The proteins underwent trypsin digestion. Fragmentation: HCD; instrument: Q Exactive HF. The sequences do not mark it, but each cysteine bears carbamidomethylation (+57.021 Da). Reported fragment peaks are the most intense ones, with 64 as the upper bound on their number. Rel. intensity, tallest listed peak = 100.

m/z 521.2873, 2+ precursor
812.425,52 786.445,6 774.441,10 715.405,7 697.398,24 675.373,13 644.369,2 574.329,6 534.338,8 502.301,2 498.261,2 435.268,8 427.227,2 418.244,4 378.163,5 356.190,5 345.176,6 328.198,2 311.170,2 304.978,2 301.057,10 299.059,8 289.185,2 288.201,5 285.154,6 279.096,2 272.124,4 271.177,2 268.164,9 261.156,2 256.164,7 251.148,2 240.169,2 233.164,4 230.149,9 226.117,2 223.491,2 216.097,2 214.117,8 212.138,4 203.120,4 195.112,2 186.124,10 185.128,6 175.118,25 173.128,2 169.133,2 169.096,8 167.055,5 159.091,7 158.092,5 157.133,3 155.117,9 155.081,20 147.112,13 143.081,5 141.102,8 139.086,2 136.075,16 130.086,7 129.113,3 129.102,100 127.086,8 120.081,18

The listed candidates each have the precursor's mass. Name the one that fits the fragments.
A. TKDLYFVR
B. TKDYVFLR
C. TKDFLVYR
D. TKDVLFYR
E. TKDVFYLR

TKDYVFLR, labeled B.

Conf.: 99%
Fragment matches:
120.081: Imm-F
129.113: Imm-R
136.075: Imm-Y
158.092: y_1-NH3
175.118: y_1
212.138: b_2-H2O
230.149: b_2
271.177: y_2-NH3
288.201: y_2
345.176: b_3
378.163: internal DYV
418.244: y_3-NH3
435.268: y_3
534.338: y_4
697.398: y_5
812.425: y_6
Likely interfering peptide: AAIAAAAAAAAAK, charge 2, m/z 521.30; its peaks: b_2 143.081, y_1 147.112, b_3 256.164, y_3 289.185, y_8 644.369, y_9 715.405, y_10 786.445